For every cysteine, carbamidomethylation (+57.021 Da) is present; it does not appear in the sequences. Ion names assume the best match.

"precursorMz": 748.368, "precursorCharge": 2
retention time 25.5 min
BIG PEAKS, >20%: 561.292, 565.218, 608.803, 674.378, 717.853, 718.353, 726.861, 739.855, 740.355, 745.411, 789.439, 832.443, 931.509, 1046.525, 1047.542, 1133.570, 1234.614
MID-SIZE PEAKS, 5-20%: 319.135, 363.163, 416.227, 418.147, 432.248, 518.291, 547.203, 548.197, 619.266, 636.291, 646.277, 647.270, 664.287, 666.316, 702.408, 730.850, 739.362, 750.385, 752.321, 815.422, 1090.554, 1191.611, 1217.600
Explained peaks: b3 at 363.16; y3 at 432.25; b5-H2O at 547.20; b5-NH3 at 548.20; y4 at 561.29; b5 at 565.22; y11-H2O++ at 608.80; a6 at 636.29; b6-H2O at 646.28; b6 at 664.29; y5 at 674.38; prec-H2O++ at 739.36; prec-NH3++ at 739.86; prec-NH3++ M+1 at 740.36; y6 at 745.41; y7-NH3 at 815.42; y7 at 832.44; y8 at 931.51; y10 at 1133.57; y11 at 1234.61
Candidate sequences:
- FNTSDVSAIEK[Carbamyl]NK (90%)
Mods: carbamylation on K11; Calculated monoisotopic mass: 1494.7314 Da; Bond coverage: 8 of 12; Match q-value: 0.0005; Residues the ladder does not order: F1-N2, S4-D5, K11-K13

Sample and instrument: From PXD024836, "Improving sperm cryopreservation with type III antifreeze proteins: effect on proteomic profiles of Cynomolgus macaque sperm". Protease: trypsin. The peptides were measured on timsTOF Pro.